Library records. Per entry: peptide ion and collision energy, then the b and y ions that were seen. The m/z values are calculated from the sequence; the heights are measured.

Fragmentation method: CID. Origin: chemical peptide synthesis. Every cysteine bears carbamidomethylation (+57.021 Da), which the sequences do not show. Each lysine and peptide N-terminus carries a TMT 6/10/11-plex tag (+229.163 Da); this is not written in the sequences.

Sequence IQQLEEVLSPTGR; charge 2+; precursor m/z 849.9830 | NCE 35
	315.682 | 210 = y6²⁺
	333.188 | 20 = y3
	343.254 | 460 = b1
	429.738 | 10 = y8²⁺
	430.241 | 300 = y4
	471.313 | 410 = b2
	517.273 | 380 = y5
	599.371 | 539 = b3
	630.357 | 360 = y6
	678.859 | 20 = y12²⁺
	712.456 | 460 = b4
	729.425 | 709 = y7
	858.468 | 390 = y8
	970.541 | 999 = b6
	987.511 | 519 = y9
	1069.609 | 809 = b7
	1100.595 | 490 = y10
	1182.693 | 629 = b8
	1228.653 | 290 = y11
	1269.725 | 440 = b9
	1356.712 | 649 = y12
	1366.778 | 20 = b10
	1467.826 | 20 = b11
	1524.847 | 70 = b12

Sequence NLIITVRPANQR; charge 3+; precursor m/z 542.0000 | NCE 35
	175.119 | 90 = y1
	244.632 | 10 = y4²⁺
	293.159 | 70 = y5²⁺
	303.178 | 30 = y2
	344.213 | 150 = b1
	371.209 | 30 = y6²⁺
	417.220 | 30 = y3
	420.744 | 70 = y7²⁺
	457.297 | 420 = b2
	471.267 | 80 = y8²⁺
	488.258 | 80 = y4
	520.345 | 539 = b7²⁺
	527.809 | 619 = y9²⁺
	568.871 | 80 = b8²⁺
	570.381 | 569 = b3
	584.352 | 120 = y10²⁺
	585.310 | 999 = y5
	604.390 | 90 = b9²⁺
	640.893 | 210 = y11²⁺
	661.411 | 320 = b10²⁺
	683.465 | 300 = b4
	725.441 | 689 = b11²⁺
	741.411 | 80 = y6
	784.513 | 140 = b5
	883.581 | 50 = b6
	1039.682 | 10 = b7

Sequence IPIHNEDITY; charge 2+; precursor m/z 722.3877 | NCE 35
	283.129 | 20 = y2
	343.254 | 90 = b1
	467.271 | 160 = b6²⁺
	524.785 | 999 = b7²⁺
	553.391 | 150 = b3
	581.327 | 739 = b8²⁺
	631.851 | 330 = b9²⁺
	690.450 | 140 = b4
	754.325 | 10 = y6
	804.493 | 40 = b5
	891.384 | 50 = y7
	933.536 | 30 = b6
	1048.562 | 40 = b7
	1101.521 | 80 = y9
	1161.646 | 50 = b8

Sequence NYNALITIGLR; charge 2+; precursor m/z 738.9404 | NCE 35
	288.203 | 30 = y2
	344.213 | 300 = b1
	345.224 | 110 = y3
	393.266 | 10 = y7²⁺
	428.784 | 10 = y8²⁺
	458.309 | 60 = y4
	485.806 | 10 = y9²⁺
	507.276 | 130 = b2
	559.356 | 689 = y5
	567.338 | 30 = y10²⁺
	621.319 | 220 = b3
	672.440 | 440 = y6
	692.357 | 549 = b4
	785.524 | 460 = y7
	805.441 | 999 = b5
	856.561 | 150 = y8
	918.525 | 749 = b6
	970.604 | 230 = y9
	1019.572 | 180 = b7
	1132.656 | 50 = b8
	1133.668 | 310 = y10
	1189.678 | 110 = b9
	1302.762 | 260 = b10

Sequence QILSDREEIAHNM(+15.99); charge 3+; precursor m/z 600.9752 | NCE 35
	280.096 | 111 = y2
	358.229 | 37 = b1
	417.155 | 74 = y3
	471.313 | 56 = b2
	471.782 | 93 = b6²⁺
	488.192 | 56 = y4
	508.235 | 315 = y8²⁺
	536.303 | 296 = b7²⁺
	565.748 | 93 = y9²⁺
	584.397 | 444 = b3
	609.264 | 19 = y10²⁺
	657.367 | 259 = b9²⁺
	665.806 | 37 = y11²⁺
	671.429 | 37 = b4
	692.885 | 999 = b10²⁺
	722.348 | 56 = y12²⁺
	730.319 | 74 = y6
	761.415 | 870 = b11²⁺
	786.456 | 241 = b5
	818.436 | 222 = b12²⁺
	1384.763 | 37 = b10